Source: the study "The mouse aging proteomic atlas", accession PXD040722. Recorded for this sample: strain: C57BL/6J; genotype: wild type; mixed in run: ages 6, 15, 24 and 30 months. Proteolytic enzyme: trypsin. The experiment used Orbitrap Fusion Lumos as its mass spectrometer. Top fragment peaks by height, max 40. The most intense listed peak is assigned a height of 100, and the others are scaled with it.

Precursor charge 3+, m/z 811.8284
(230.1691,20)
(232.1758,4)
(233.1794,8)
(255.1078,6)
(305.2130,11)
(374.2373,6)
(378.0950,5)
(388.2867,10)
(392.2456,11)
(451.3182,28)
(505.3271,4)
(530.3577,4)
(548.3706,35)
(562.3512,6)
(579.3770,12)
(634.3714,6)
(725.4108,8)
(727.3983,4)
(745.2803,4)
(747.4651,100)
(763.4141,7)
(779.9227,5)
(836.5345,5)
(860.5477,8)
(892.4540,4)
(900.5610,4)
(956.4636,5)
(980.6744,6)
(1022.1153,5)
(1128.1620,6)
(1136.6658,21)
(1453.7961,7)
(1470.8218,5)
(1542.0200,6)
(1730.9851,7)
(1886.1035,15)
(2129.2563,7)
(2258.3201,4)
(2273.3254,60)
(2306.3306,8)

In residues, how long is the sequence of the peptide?
Number of residues: 10.

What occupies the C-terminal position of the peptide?
Lysine, K.

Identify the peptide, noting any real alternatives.
* (tmtpro)-SIEEEK(tmtpro)EK(tmtpro)PK(tmtpro) (99%)

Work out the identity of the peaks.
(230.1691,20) ?
(232.1758,4) ?
(233.1794,8) ?
(255.1078,6) ?
(305.2130,11) intact tag
(374.2373,6) ?
(378.0950,5) ?
(388.2867,10) ?
(392.2456,11) b1
(451.3182,28) y1
(505.3271,4) b2
(530.3577,4) y2-H2O
(548.3706,35) y2
(562.3512,6) ?
(579.3770,12) ?
(634.3714,6) b3
(725.4108,8) ?
(727.3983,4) b7 2+
(745.2803,4) ?
(747.4651,100) ?
(763.4141,7) b4
(779.9227,5) ?
(836.5345,5) ?
(860.5477,8) ?
(892.4540,4) b5
(900.5610,4) y7 2+
(956.4636,5) ?
(980.6744,6) y3
(1022.1153,5) ?
(1128.1620,6) ?
(1136.6658,21) ?
(1453.7961,7) b7
(1470.8218,5) ?
(1542.0200,6) y5
(1730.9851,7) ?
(1886.1035,15) b8
(2129.2563,7) ?
(2258.3201,4) ?
(2273.3254,60) ?
(2306.3306,8) ?

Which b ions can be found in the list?
b1, b2, b3, b4, b5, b7 and b8.

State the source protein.
Androgen-induced gene 1 protein (Aig1, Q9D8B1), residues 227 to 236.